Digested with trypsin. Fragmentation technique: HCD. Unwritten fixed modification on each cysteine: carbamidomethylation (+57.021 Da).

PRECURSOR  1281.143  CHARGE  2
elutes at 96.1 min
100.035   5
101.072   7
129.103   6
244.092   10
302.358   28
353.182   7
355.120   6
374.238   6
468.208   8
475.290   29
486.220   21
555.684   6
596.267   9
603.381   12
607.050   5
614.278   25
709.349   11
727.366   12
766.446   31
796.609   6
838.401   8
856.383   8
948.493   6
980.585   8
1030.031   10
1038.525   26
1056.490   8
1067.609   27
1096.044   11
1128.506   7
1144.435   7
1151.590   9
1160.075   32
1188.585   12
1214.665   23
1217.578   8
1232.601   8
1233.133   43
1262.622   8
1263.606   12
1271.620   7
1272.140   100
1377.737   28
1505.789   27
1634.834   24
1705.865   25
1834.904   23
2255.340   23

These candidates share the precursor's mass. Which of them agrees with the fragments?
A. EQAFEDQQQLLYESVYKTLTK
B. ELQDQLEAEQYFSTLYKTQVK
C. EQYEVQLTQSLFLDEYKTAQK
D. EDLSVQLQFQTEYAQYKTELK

The answer is B.

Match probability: 99%
Marked peaks:
101.07 → imm Q
129.10 → y1-H2O
244.09 → QD internal
353.18 → b3-H2O
374.24 → y3
468.21 → b4-H2O
475.29 → y4
486.22 → b4
596.27 → b5-H2O
603.38 → y5
614.28 → b5
709.35 → b6-H2O
727.37 → b6
766.45 → y6
838.40 → b7-H2O
980.59 → y8
1030.03 → y17-NH3++
1038.53 → y17++
1056.49 → b9
1067.61 → y9
1096.04 → y18++
1160.08 → y19++
1214.67 → y10
1272.14 → precursor-H2O++
1377.74 → y11
1505.79 → y12
1634.83 → y13
1705.87 → y14
1834.90 → y15